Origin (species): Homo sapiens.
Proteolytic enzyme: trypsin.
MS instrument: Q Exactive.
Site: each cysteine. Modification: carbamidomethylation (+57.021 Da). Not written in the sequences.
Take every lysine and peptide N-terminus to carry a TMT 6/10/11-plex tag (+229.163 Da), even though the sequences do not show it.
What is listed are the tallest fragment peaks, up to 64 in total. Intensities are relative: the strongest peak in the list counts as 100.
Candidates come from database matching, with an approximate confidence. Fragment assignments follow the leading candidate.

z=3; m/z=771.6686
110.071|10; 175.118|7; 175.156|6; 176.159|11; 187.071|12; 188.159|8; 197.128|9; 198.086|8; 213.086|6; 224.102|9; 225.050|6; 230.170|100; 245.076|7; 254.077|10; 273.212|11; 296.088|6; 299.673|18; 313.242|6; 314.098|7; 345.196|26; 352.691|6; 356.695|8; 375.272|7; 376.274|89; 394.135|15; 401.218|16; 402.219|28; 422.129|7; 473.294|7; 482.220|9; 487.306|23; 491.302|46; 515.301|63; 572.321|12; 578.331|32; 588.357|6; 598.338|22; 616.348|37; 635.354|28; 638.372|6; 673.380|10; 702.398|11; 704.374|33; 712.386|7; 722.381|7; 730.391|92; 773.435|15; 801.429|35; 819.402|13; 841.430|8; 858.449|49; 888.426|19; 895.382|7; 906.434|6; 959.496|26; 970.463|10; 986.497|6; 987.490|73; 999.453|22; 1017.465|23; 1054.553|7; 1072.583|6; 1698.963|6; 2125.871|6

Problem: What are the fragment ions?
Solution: 376.274 is y1; 491.302 is y2; 578.331 is y3; 635.354 is y4; 345.196 is b1; 402.219 is b2; 515.301 is b3; 616.348 is b4; 730.391 is b5; 801.429 is b6; 858.449 is b7; 987.490 is b8; 473.294 is y2-H2O; 704.374 is y5-H3PO4; 352.691 is y5-H3PO4^2; 819.402 is y6-H3PO4; 598.338 is b4-H2O; 712.386 is b5-H2O; 841.430 is b7-NH3; 970.463 is b8-NH3; 487.306 is a3; 588.357 is a4; 702.398 is a5; 773.435 is a6; 959.496 is a8; 187.071 is int. GE; 230.170 is tag ion

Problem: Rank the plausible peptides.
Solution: DGLTNAGELES(ph)DS(ph)GSDK
Confidence: very high, 99%

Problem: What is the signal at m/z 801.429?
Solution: The signal at m/z 801.429 corresponds to b6, namely the first 6 residues (DGLTNA), charge 1+.